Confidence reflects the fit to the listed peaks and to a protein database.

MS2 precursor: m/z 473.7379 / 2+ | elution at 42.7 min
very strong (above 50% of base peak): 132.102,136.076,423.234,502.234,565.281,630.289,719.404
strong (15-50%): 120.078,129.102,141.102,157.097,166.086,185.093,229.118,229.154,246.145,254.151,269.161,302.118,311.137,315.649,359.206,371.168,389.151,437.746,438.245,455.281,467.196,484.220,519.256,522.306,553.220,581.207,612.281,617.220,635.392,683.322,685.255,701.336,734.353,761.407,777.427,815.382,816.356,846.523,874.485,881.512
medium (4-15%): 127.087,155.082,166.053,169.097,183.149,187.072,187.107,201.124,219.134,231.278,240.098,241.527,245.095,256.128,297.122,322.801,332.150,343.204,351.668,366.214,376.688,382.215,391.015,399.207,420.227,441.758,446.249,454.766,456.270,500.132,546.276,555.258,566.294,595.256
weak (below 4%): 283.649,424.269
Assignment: GPM(ox)SLQANL
Confidence in the match: 99%
Mods: oxidation on M3 | Calculated monoisotopic mass: 945.4590 Da | Mass error: +2.4 ppm | Cleavages seen: 7 of 8 | From protein: Histone-lysine N-methyltransferase, H3 lysine-79 specific (DOT1L, Q8TEK3) | Neutral mass: 945.461 Da | Residues whose order the peaks leave open: G1-P2
Peak annotations: 132.102 (y1) | 246.145 (y2) | 155.082 (b2) | 302.118 (b3) | 389.151 (b4) | 502.234 (b5) | 630.289 (b6) | 701.336 (b7) | 815.382 (b8) | 229.118 (y2-NH3) | 484.220 (b5-H2O) | 566.294 (b6-CH4SO) | 612.281 (b6-H2O) | 683.322 (b7-H2O) | 127.087 (a2)

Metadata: The sample analysed here came from Homo sapiens. Recorded for this sample: strain: C1R.B*07:02; material: B-lymphoblastoid cells; genotype: transfected with HLA-B*07:02; treatment: uninfected; extract: HLA class I peptides immunopurified with W6/32 antibody; fraction: pool 7. The spectra come from peptides that were not subjected to protease digestion. Instrument used: Q Exactive.